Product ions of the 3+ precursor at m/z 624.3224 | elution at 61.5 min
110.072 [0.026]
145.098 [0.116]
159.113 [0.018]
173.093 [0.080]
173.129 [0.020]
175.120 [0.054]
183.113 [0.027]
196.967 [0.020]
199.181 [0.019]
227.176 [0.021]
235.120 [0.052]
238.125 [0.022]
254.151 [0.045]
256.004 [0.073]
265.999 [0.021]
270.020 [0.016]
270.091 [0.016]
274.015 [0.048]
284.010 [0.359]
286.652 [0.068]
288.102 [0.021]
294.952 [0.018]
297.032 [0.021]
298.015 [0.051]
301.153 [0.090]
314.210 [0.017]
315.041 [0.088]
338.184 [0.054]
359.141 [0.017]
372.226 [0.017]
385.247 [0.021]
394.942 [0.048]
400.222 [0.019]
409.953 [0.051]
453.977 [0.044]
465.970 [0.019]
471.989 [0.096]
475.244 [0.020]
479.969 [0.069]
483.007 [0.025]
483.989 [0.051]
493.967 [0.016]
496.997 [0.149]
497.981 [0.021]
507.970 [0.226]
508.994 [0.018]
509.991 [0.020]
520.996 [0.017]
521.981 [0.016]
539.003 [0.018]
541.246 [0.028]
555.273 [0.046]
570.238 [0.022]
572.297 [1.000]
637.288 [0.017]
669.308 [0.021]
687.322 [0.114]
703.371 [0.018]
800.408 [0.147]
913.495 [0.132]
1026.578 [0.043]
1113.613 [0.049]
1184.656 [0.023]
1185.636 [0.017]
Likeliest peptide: [+42.0106]-AQVC[+57.0215]SVASLLLDPHYR (99%)
Modified residues: acetylation on the N-terminus and carbamidomethylation on C4
Formula: C82H131N23O25S
Theoretical neutral mass: 1869.9407 Da
Error: +2.5 ppm
Matched intensity: 47%
From protein: Phosphatidylinositol-3-phosphate phosphatase MTMR7 (MTMR7, Q9Y216)
Observed mass: 1869.945 Da
Stretches of unproven order: A1-V6, L11-D12
Fragment assignments: 110.072 -> Imm-H; 175.120 -> y1; 199.181 -> internal LL-28; 227.176 -> internal LL; 235.120 -> internal PH; 238.125 -> y3^2+; 286.652 -> y4^2+; 314.210 -> internal SLL; 338.184 -> y2; 385.247 -> internal ASLL; 475.244 -> y3; 555.273 -> y4-17; 570.238 -> b5-18; 572.297 -> y4; 669.308 -> b6-18; 687.322 -> b6; 800.408 -> y6; 913.495 -> y7; 1026.578 -> y8; 1113.613 -> y9

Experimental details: The biological material was derived from Homo sapiens. The technique used to fragment the peptides was HCD.